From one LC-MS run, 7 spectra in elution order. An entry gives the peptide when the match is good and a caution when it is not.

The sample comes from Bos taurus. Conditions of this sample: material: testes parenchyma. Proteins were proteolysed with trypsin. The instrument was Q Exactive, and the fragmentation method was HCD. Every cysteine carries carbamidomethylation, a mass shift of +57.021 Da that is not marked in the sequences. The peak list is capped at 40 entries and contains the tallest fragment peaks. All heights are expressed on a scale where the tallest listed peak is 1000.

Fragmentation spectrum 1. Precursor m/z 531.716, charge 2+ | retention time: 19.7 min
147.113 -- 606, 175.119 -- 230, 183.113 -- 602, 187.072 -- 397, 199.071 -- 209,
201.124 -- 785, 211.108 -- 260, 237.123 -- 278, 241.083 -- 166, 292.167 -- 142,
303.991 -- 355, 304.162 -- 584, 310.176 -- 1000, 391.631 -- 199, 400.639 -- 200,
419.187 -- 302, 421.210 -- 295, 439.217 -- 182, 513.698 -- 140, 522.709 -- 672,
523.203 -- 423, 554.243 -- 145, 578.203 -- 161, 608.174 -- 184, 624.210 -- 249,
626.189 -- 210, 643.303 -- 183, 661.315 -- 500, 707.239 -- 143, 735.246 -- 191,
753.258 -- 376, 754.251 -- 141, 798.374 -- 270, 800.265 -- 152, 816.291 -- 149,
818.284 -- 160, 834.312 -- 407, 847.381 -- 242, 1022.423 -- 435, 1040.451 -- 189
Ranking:
  EVEEDEYK + a sodium ion in place of a proton (+21.982 Da) (site open), 90%
Annotated peaks: y2 (310.176) | a2 (201.124) | prec-H2O^2 (522.709) | y1 (147.113) | prec-NH3^2 (523.203) | y6 (834.312) | b6 (753.258) | y3-H2O (421.210) | b2-H2O (211.108) | b5 (624.210) | b6-H2O (735.246) | y3 (439.217) | y6-H2O (816.291) | y4 (554.243) | y2-H2O (292.167)

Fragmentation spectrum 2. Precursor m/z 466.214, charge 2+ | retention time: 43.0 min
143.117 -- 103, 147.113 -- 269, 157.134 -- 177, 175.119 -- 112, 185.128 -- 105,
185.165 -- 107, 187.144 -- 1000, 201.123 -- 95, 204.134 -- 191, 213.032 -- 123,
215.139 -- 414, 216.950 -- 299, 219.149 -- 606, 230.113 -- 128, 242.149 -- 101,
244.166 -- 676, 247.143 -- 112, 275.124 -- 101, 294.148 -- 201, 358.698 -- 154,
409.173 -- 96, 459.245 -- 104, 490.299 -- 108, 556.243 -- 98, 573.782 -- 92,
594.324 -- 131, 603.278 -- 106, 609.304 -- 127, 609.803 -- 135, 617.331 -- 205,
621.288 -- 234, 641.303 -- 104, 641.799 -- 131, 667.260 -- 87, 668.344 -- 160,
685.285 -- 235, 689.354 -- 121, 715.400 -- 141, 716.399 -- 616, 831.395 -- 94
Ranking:
  FVEFDM[Oxidation]K, 99%
Annotated peaks: a2 (219.149) | y1 (147.113) | y5 (685.285) | y5-CH4SO (621.288) | y2 (294.148) | b2 (247.143) | y4 (556.243) | y3 (409.173)

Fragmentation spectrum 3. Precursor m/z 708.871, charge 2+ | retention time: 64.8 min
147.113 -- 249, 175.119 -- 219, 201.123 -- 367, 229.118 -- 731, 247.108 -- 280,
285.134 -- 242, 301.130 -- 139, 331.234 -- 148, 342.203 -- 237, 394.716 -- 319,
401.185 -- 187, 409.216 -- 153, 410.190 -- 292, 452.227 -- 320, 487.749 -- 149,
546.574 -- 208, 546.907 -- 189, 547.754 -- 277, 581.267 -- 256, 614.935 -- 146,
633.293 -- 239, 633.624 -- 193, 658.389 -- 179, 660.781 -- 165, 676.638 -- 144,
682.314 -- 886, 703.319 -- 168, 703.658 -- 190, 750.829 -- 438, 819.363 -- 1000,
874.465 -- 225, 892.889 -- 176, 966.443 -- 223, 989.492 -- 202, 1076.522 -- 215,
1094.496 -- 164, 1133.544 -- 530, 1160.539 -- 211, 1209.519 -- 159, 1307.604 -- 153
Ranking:
  LGLGSDSELQIER, 90%
Annotated peaks: y10 (1133.544) | y7 (874.465) | y1 (175.119) | y9 (1076.522) | y8 (989.492) | y5 (658.389)

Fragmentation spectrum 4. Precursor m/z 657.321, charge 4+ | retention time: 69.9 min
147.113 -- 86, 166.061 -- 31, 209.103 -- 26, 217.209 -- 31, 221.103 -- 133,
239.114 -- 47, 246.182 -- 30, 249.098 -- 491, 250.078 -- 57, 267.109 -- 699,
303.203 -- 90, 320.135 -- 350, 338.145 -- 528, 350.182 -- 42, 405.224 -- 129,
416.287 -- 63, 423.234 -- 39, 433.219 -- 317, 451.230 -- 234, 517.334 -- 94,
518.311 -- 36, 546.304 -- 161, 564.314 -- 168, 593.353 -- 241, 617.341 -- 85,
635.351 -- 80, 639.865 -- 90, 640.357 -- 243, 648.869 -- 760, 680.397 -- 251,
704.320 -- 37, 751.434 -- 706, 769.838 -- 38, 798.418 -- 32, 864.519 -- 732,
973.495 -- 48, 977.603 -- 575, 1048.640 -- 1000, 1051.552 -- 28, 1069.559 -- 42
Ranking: no reliable match

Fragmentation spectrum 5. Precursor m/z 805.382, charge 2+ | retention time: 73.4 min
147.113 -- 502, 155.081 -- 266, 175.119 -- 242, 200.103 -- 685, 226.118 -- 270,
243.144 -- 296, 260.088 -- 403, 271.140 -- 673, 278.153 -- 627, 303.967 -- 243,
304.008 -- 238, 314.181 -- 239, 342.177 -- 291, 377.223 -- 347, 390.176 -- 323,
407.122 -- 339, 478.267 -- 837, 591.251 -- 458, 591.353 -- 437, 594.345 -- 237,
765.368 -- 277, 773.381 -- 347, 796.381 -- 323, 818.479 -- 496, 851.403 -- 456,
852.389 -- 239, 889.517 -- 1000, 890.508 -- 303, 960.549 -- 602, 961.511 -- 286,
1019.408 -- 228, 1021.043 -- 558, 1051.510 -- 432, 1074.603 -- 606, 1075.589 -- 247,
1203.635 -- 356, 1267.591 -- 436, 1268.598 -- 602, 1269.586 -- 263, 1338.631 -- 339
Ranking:
  SGDM[Oxidation]ENAANILTVMK, 75%
Annotated peaks: y8 (889.517) | y4 (478.267) | y2 (278.153) | y10 (1074.603) | y9 (960.549) | y1 (147.113) | y7 (818.479) | y5 (591.353) | b3 (260.088) | y11 (1203.635) | y3 (377.223) | prec-CH4SO^2 (773.381) | b4 (407.122) | prec-H2O^2 (796.381) | b10 (1019.408)

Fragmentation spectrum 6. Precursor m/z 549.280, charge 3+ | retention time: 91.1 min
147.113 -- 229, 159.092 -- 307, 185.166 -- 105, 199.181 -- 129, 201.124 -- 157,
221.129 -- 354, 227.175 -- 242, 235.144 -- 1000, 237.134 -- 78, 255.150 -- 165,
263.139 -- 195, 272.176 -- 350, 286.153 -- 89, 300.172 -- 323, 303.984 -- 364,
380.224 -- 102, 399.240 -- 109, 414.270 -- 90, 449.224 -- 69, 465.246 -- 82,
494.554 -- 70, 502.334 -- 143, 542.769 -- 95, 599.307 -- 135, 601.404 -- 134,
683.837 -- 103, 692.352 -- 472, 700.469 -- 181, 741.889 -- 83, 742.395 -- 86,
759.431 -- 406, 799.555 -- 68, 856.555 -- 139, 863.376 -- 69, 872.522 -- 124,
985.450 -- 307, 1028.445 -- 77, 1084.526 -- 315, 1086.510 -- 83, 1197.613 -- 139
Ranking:
  YVWLVYEQEGPLK and a sodium ion in place of a proton (+21.982 Da), position not fixed by the fragments, 90%
Annotated peaks: a2 (235.144) | y11^2 (692.352) | internal-WL-CO (272.176) | internal-WL (300.172) | y9 (1084.526) | W immonium (159.092) | y8 (985.450) | y1 (147.113) | b2 (263.139) | y10 (1197.613) | y10^2 (599.307) | internal-VWL (399.240) | y11-NH3^2 (683.837) | y9^2 (542.769) | y4 (414.270) | internal-VW (286.153) | y12^2+i (742.395) | y12^2 (741.889) | b8-NH3 (1086.510) | b3 (449.224)

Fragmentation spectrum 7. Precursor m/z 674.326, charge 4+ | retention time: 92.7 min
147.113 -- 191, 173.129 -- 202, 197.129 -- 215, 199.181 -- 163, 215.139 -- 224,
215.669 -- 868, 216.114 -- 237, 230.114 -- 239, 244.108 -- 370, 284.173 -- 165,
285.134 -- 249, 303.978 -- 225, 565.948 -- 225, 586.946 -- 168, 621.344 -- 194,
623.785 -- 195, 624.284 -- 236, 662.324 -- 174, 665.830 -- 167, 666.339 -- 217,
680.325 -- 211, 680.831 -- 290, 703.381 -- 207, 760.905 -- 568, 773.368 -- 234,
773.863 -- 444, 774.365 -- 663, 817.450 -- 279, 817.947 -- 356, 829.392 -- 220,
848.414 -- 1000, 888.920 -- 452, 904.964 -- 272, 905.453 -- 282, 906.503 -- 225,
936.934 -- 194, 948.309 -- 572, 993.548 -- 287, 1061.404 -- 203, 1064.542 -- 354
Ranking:
  MHDYDGNN[Deamidated]LLDGLELSTAITHVHK, 50%
  MHDYDGN[Deamidated]NLLDGLELSTAITHVHK, 35%
Annotated peaks for the first candidate: b8 (948.309) | y14^2 (760.905) | y15^2+i (817.947) | y9 (993.548) | y15^2 (817.450) | y8 (906.503) | y13^2 (703.381) | b9 (1061.404) | y5 (621.344) | y1 (147.113) | y2 (284.173)